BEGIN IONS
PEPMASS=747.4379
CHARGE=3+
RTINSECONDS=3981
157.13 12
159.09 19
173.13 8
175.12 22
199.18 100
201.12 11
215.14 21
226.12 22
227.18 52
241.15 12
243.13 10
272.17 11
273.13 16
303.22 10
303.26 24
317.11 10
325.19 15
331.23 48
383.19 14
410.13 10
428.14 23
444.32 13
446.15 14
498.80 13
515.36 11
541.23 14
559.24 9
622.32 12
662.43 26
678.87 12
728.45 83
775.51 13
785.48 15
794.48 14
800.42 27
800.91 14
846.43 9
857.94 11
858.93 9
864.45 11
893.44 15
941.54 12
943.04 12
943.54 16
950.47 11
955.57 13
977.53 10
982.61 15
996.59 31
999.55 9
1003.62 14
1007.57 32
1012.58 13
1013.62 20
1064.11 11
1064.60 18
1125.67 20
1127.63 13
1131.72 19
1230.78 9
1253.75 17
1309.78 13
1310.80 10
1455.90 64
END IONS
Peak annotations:
mz,ion
331.23,y2 +K[Propionyl]K
444.32,y3 +I
515.36,y4 +A
662.43,y5 +F
775.51,y6 +I
1003.62,y8 +DI
1131.72,y9 +K
1230.78,y10 +V
1455.90,y12 +PQ
728.45,y12++
943.04,y16++
1007.57,y17++ +E
1064.11,y18++ +L
227.18,b2 +IL
864.45,b8-H2O
199.18,a2
173.13,internal SI-CO
201.12,internal SI
215.14,internal LE-CO
226.12,internal PQ
243.13,internal LE
317.11,internal DNS
325.19,internal PQV
446.15,internal EDNS
943.54,y16++ M+1
Possible peptides: {"ILEDNSIPQVKDIIFAIK[Propionyl]K": 0.80, "ILEDNSIPQVKDIIFAIKK[Propionyl]": 0.05}
The doubt is over which residue is modified.
From protein: Pyruvate dehydrogenase E1 component subunit beta, mitochondrial (PDHB, P11177); Position in protein: 337-355; Organism: Homo sapiens

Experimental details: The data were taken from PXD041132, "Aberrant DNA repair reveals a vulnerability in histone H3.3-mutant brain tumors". In terms of species, the sample is from Homo sapiens. The sample: strain: U2OS; material: cells (histone gel bands from total extract). Enzymatic digestion was performed using trypsin. The spectra come from Q Exactive HF, and fragmentation was by HCD.